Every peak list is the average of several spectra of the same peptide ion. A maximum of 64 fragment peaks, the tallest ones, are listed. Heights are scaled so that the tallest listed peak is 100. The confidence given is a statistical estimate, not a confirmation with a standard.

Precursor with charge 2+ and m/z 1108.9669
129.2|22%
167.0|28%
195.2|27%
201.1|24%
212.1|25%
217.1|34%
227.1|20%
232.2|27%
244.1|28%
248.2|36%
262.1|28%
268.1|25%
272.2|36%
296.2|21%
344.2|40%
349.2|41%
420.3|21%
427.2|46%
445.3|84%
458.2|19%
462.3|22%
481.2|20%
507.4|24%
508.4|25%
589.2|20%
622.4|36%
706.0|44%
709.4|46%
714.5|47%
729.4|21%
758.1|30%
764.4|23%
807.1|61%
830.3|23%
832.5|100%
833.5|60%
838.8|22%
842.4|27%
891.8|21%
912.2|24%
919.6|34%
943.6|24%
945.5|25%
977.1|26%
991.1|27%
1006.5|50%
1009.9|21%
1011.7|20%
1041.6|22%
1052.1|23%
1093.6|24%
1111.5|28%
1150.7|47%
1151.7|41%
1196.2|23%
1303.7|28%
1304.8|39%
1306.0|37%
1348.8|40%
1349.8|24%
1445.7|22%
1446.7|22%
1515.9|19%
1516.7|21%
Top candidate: DLDTC[Carbamidomethyl]PS[Phospho]PTGSSSPIDSATTK (confident, 98%)
PTMs: carbamidomethylation on C5 and phosphorylation on S7 | Elemental formula: C86H142N23O41PS | Theoretical neutral mass: 2215.9192 Da | Matched intensity: 46% | Bonds covered: 14 of 20 | Order not fixed by the main ion series: D1-D3, P6-S7, P8-T9, P14-I15, T20-K21
Labelled peaks: 129.2 y1-18; 201.1 a2; 248.2 y2; 344.2 b3; 349.2 y3; 420.3 y4; 427.2 b4-18; 445.3 b4; 507.4 y5; 622.4 y6; 709.4 y15-98^2; 758.1 y16-98^2; 807.1 y16^2; 832.5 y8; 833.5 y8 13C; 919.6 y9; 1006.5 y10; 1093.6 y11; 1150.7 y12; 1151.7 y12 13C; 1348.8 y14; 1349.8 y14 13C

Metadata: Source organism: Zea mays. Precursors were fragmented using HCD. The fragment scans are low resolution (about ±0.5 m/z).